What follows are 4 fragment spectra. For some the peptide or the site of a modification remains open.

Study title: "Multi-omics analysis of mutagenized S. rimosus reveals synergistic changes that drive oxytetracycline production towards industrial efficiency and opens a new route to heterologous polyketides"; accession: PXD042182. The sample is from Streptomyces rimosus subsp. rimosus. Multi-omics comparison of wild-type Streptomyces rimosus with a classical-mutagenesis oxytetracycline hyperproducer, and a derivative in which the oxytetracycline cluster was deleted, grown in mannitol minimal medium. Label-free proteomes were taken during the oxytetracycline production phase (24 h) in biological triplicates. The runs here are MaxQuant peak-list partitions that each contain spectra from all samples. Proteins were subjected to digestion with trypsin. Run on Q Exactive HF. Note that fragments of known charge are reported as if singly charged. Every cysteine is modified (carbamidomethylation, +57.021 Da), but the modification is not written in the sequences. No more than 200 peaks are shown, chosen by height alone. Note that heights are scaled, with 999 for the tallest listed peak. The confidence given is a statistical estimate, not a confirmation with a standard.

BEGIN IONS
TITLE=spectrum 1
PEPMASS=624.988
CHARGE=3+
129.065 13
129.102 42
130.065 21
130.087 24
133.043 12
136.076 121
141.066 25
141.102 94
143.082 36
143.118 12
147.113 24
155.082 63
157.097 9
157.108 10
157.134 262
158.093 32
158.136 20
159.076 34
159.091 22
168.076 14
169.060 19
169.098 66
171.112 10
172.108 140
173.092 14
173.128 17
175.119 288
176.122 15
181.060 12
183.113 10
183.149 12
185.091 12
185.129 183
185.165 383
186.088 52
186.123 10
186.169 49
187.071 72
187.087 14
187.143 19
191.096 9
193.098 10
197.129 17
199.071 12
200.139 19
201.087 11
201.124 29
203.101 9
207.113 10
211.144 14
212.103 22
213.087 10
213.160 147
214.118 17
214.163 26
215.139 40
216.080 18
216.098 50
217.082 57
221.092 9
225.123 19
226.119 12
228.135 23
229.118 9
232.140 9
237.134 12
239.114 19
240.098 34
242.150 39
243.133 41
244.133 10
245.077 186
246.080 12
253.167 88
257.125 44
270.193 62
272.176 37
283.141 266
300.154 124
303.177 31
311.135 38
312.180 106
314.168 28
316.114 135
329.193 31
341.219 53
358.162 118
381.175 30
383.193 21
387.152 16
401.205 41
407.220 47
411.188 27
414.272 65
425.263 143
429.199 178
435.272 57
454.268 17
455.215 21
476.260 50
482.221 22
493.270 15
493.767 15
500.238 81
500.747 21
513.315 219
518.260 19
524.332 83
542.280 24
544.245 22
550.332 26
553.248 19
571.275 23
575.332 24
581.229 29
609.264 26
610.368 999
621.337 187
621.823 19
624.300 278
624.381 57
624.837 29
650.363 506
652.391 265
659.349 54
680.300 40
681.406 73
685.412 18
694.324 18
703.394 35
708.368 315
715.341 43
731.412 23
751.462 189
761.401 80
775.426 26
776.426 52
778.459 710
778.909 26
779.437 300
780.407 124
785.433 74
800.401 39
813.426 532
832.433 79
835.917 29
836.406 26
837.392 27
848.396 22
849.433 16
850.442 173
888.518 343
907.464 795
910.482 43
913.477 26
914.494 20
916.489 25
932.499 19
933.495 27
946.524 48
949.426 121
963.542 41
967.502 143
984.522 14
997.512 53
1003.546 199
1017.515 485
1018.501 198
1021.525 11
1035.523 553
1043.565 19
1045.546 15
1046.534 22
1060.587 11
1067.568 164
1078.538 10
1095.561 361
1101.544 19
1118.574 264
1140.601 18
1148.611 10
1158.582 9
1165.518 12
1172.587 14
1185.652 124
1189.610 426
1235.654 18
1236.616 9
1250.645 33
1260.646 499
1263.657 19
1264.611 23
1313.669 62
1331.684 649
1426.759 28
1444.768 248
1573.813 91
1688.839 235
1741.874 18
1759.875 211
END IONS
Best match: IADELAAADDHVQVLHR [0.99]
Calculated monoisotopic mass: 1871.9490 Da
Protein match: Undecaprenyl-phosphate mannosyltransferase (SRIMR7_01155, A0ABY3YS72)
Organism: Streptomyces rimosus
Stretches of unproven order: none
Fragment ions: y1-H2O = 157.108, a2 = 157.134, y1-NH3 = 158.093, a2 isotope = 158.136, y1 = 175.119, y1 isotope = 176.122, b2 = 185.129, AAA internal = 214.118, b3 = 300.154, y2 = 312.180, ADE internal = 316.114, QVL internal = 341.219, DEL internal = 358.162, a4 = 401.205, b4-H2O = 411.188, y3 = 425.263, b4 = 429.199, y8-H2O++ = 493.270, y8-NH3++ = 493.767, y4 = 524.332, b5 = 542.280, y11-H2O++ = 621.823, y5 = 652.391, y6 = 751.462, y15-H2O++ = 835.917, y15-NH3++ = 836.406, y7 = 888.518, y8 = 1003.546, y9-NH3 = 1101.544, y9 = 1118.574, y10-NH3 = 1172.587, y10 = 1189.610, y11 = 1260.646, y12-H2O = 1313.669, y12 = 1331.684, y13-H2O = 1426.759, y13 = 1444.768, y14 = 1573.813, y15 = 1688.839, y16-H2O = 1741.874, y16 = 1759.875

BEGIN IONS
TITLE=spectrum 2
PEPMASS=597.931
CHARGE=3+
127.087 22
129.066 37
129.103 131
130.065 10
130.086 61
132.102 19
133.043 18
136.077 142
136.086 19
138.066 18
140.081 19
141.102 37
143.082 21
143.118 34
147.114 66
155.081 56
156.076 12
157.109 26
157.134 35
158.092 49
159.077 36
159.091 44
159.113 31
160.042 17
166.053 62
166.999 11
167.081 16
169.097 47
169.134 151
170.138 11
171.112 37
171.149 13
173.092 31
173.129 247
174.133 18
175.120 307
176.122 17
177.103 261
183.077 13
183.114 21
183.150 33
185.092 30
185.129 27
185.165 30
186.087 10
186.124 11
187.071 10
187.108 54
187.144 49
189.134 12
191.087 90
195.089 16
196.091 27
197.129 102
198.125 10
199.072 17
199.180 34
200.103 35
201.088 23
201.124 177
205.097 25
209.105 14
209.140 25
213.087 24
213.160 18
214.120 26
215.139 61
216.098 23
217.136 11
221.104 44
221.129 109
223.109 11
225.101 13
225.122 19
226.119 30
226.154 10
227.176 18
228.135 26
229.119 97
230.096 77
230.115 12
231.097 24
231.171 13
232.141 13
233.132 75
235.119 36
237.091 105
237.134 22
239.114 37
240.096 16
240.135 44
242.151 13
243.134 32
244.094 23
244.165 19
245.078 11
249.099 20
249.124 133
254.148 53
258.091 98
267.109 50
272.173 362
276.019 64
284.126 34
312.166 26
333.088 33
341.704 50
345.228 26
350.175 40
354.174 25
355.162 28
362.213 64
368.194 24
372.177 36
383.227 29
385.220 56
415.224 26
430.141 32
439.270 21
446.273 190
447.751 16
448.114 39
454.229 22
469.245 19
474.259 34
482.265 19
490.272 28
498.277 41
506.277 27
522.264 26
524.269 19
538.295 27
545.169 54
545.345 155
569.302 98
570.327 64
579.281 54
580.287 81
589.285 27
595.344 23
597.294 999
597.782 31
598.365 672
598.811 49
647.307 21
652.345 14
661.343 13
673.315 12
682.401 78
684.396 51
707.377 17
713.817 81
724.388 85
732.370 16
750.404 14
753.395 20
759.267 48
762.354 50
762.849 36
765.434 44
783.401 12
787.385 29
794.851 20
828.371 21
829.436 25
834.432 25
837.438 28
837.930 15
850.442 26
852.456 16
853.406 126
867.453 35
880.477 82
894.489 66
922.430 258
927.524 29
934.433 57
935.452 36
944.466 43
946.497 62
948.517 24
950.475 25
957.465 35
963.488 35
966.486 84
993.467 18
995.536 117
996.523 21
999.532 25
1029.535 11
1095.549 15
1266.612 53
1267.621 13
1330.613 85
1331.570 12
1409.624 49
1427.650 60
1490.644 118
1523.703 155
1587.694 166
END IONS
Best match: GFPCGDDVDM[+15.9949]HVSALR [0.99]
Calculated monoisotopic mass: 1790.7716 Da
Protein match: F420-dependent glucose-6-phosphate dehydrogenase (fgd4, A0ABY3YWL5)
Organism: Streptomyces rimosus
Stretches of unproven order: G1-F2, G5-V8, S13-L15
Fragment ions: immonium C(cam) = 133.043, y1-H2O = 157.109, y1-NH3 = 158.092, y1 = 175.120, y1 isotope = 176.122, a2 = 177.103, b2 = 205.097, y6++ = 341.704, y7++ = 415.224, y4 = 446.273, y5 = 545.345, y6 = 682.401, y7 = 829.436, y8 = 944.466, y12-CH4SO = 1266.612, y12-CH4SO isotope = 1267.621, y12 = 1330.613, y13 = 1490.644, y14-CH4SO = 1523.703, y14 = 1587.694

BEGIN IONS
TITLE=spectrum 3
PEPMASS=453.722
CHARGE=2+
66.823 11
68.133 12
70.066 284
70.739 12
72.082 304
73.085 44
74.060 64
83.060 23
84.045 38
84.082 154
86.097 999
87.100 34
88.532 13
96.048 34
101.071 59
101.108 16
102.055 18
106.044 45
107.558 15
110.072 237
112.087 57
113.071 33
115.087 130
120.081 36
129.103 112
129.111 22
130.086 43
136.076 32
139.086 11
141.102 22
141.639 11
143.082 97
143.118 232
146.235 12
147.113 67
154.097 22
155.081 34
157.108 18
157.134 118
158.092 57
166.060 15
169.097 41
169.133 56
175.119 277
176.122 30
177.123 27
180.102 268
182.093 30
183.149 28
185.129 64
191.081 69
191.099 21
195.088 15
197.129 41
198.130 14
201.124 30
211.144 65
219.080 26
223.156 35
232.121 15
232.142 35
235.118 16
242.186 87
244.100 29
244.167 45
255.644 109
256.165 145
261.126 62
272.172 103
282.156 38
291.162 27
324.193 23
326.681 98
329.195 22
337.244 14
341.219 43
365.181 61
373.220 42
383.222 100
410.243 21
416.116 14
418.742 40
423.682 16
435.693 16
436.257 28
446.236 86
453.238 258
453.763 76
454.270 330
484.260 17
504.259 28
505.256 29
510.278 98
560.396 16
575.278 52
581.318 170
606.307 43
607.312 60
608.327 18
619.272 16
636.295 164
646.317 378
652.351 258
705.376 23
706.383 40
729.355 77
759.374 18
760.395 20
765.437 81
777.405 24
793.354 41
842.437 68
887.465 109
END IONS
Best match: IM[+15.9949]AEAAER [0.85]; alternatively other [0.15]
Calculated monoisotopic mass: 905.4277 Da
Protein match: Depupylase (dop, A0ABY3ZA86)
Organism: Streptomyces rimosus
Stretches of unproven order: A5-E7
Fragment ions: immonium E-H2O = 84.045, immonium L/I = 86.097, immonium L/I isotope = 87.100, immonium E = 102.055, immonium R-NH3 = 112.087, y1-H2O = 157.108, y1-NH3 = 158.092, y1 = 175.119, y1 isotope = 176.122, b2-CH4SO = 197.129, b2-CH4SO isotope = 198.130, b2 = 261.126, y4 = 446.236, y5 = 575.278, y6 = 646.317, y7-CH4SO = 729.355, y7 = 793.354

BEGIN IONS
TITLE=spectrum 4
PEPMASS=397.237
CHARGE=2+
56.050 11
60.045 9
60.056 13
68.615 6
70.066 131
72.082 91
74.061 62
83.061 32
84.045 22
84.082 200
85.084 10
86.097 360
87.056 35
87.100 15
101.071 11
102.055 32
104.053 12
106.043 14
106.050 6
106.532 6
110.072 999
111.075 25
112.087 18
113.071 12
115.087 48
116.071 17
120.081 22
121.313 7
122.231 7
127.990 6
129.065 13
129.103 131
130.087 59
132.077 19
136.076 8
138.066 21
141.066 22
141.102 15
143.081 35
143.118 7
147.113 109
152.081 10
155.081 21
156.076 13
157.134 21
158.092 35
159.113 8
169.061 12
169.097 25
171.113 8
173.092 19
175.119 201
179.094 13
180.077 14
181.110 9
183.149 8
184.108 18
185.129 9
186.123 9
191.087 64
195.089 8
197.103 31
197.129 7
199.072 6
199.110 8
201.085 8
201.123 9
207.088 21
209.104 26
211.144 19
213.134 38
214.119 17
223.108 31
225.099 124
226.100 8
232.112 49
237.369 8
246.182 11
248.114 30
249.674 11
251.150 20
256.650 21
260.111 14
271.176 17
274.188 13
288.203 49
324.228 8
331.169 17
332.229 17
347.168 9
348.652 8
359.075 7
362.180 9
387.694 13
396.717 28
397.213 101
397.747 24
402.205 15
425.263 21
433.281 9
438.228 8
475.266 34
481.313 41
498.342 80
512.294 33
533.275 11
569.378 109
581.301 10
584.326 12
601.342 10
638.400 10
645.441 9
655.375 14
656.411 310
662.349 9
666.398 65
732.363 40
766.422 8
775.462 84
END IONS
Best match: HSAPLLR [0.75]; alternatively other [0.25]
Fragment ions: immonium S = 60.045, immonium P = 70.066, immonium L/I = 86.097, immonium L/I isotope = 87.100, immonium H = 110.072, immonium H isotope = 111.075, immonium R-NH3 = 112.087, AP-CO internal = 141.102, y1-NH3 = 158.092, AP internal = 169.097, y1 = 175.119, PL-CO internal = 183.149, a2 = 197.103, b2-H2O = 207.088, PL internal = 211.144, b2 = 225.099, b2 isotope = 226.100, y4++ = 249.674, y2-NH3 = 271.176, y2 = 288.203, PLL internal = 324.228, y4-NH3 = 481.313, y4 = 498.342, y5 = 569.378, b6-H2O = 601.342, y6-H2O = 638.400, y6 = 656.411